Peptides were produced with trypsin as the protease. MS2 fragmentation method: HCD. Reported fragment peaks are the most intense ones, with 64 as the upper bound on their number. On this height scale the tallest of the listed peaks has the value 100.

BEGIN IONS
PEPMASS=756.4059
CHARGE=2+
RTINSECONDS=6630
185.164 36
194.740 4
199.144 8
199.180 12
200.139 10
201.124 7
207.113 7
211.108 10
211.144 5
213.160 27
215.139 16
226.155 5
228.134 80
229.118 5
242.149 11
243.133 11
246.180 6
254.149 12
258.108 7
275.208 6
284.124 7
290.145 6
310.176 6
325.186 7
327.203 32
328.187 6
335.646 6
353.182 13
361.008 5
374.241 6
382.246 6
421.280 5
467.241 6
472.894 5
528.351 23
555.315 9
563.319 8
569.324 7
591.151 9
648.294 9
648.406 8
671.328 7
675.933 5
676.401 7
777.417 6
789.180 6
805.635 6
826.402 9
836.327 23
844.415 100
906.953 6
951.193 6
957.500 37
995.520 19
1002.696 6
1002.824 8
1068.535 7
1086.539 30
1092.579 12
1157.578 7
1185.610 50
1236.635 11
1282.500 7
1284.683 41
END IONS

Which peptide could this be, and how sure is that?
VQVVELPVGATEDR
Assignment confidence: very high
Next best: nothing close

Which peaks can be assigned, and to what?
199.14 = int. VV | 200.14 = a2 | 201.12 = int. VE-CO | 211.11 = b2-NH3 | 211.14 = int. LP | 215.14 = int. EL-CO | 228.13 = b2 | 229.12 = int. VE | 243.13 = int. EL | 254.15 = int. PVG | 290.15 = y2 | 310.18 = b3-NH3 | 325.19 = int. PVGA | 327.20 = b3 | 328.19 = int. VVE | 555.32 = b5 | 648.29 = y6 | 826.40 = y8-H2O | 844.42 = y8 | 957.50 = y9 | 1068.54 = y10-H2O | 1086.54 = y10 | 1185.61 = y11 | 1284.68 = y12

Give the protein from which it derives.
Mg-protoporphyrin IX chelatase (CT0421, Q8KFA6), residues 101 to 114.

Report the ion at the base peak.
The ion y8 gives the peak at m/z 844.415; it corresponds to the last 8 residues (PVGATEDR), charge 1+.

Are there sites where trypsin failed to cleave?
None present.

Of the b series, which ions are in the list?
b2, b3 and b5.